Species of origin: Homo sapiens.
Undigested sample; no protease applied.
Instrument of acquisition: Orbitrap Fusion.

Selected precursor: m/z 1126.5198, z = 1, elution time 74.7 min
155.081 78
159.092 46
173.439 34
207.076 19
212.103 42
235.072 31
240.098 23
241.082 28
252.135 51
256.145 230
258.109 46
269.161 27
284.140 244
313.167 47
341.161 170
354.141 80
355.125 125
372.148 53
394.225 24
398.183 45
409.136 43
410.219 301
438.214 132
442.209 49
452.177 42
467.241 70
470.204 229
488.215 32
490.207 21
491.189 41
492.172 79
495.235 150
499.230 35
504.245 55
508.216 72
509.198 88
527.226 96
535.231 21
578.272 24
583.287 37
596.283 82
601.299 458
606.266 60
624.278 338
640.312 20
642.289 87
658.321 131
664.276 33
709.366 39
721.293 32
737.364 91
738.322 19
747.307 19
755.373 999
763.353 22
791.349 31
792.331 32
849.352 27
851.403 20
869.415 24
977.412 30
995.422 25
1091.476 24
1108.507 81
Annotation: y4 (504.25); y5 (601.30); y6 (658.32); y7 (755.37); y8 (869.42); b2 (258.11); b3 (372.15); b9 (995.42); y5-H2O (583.29); y6-H2O (640.31); y7-H2O (737.36); y8-H2O (851.40); b5-H2O (508.22); b5-NH3 (509.20); b7-H2O (791.35); b7-NH3 (792.33); b8-NH3 (849.35); b9-H2O (977.41); p-H2O (1108.51); PG internal (155.08); NP internal (212.10); PGP internal (252.14); PW-CO internal (256.15); PW internal (284.14); GPW internal (341.16); GPWG internal (398.18); PGPW internal (438.21); PWGE internal (470.20); PGPWG internal (495.24); PGPWGE internal (624.28); imm(W) (159.09)
Ranked matches: {"QENPGPWGEL": "secure"}
Molecular formula: C50H71N13O17
Explained intensity: 70%
Protein match: TRPM8 channel-associated factor 1 (TCAF1, Q9Y4C2)
Residues: 655-664
Protein's organism: Homo sapiens
Neutral mass: 1125.513 Da
Stretches of unproven order: Q1-E2, W7-E9